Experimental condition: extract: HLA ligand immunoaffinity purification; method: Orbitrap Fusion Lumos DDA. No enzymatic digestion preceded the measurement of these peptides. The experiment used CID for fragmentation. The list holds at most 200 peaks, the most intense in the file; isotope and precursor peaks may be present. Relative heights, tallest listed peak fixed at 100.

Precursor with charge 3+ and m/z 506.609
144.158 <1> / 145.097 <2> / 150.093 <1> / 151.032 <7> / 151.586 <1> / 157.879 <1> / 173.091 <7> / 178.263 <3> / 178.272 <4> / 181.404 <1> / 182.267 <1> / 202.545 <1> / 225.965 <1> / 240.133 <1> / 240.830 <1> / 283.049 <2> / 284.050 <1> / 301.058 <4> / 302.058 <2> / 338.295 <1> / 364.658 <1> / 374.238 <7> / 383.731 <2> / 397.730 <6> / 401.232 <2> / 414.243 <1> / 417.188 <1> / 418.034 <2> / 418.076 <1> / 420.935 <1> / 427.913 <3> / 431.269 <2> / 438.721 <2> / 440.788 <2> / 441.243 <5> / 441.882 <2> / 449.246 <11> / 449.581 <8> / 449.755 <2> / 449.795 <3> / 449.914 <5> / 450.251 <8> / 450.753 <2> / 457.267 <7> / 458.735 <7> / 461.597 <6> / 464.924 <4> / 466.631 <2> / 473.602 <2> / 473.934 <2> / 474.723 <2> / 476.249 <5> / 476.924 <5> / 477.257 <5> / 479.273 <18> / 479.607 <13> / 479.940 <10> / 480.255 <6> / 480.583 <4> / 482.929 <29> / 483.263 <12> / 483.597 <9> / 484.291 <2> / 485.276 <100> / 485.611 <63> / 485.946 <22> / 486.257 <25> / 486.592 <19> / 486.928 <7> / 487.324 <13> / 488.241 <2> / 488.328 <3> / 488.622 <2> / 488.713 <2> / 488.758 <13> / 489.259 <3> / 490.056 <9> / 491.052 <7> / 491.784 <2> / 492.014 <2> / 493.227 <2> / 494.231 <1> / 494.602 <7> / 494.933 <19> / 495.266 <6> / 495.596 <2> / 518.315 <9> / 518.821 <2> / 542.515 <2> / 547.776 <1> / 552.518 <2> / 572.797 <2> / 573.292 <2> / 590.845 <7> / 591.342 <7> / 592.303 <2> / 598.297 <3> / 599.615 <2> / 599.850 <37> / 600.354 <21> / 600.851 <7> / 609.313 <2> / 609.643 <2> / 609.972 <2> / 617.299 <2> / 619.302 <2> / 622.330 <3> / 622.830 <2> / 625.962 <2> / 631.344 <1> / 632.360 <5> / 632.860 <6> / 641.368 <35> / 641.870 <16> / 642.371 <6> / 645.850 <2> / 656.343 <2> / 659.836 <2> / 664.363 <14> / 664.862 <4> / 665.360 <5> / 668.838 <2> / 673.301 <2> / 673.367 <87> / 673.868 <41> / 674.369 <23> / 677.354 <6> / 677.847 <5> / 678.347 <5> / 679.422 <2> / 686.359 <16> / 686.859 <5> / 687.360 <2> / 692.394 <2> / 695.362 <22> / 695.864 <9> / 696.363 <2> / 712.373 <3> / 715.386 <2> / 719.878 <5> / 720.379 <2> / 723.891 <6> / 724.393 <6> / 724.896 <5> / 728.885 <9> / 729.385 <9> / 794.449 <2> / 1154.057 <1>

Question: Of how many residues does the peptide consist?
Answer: It contains 12 residues.

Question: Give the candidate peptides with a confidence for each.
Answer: ATM[Oxidation]YTRYKIVQK, probability 99%

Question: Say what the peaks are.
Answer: 145.097 (a2); 173.091 (b2); 374.238 (y3); 449.246 (y10+++); 449.581 (y10+++ M+1); 449.914 (y10+++ M+2); 450.251 (y10+++ M+3); 482.929 (y11+++); 483.263 (y11+++ M+1); 483.597 (y11+++ M+2); 485.276 (p-CH4SO+++); 485.611 (p-CH4SO+++ M+1); 485.946 (p-CH4SO+++ M+2); 487.324 (y4); 488.328 (y4 M+1); 518.315 (y8++); 518.821 (y8++ M+1); 572.797 (b9++); 590.845 (y9-H2O++); 591.342 (y9-NH3++); 599.850 (y9++); 600.354 (y9++ M+1); 600.851 (y9++ M+2); 622.330 (b10++); 622.830 (b10++ M+1); 641.368 (y10-CH4SO++); 641.870 (y10-CH4SO++ M+1); 642.371 (y10-CH4SO++ M+2); 664.363 (y10-H2O++); 664.862 (y10-H2O++ M+1); 665.360 (y10-H2O++ M+2); 673.367 (y10++); 673.868 (y10++ M+1); 674.369 (y10++ M+2); 677.354 (b11-H2O++); 677.847 (b11-NH3++); 678.347 (b11-NH3++ M+1); 686.359 (b11++); 686.859 (b11++ M+1); 687.360 (b11++ M+2); 715.386 (y11-NH3++); 723.891 (y11++); 724.393 (y11++ M+1); 724.896 (y11++ M+2)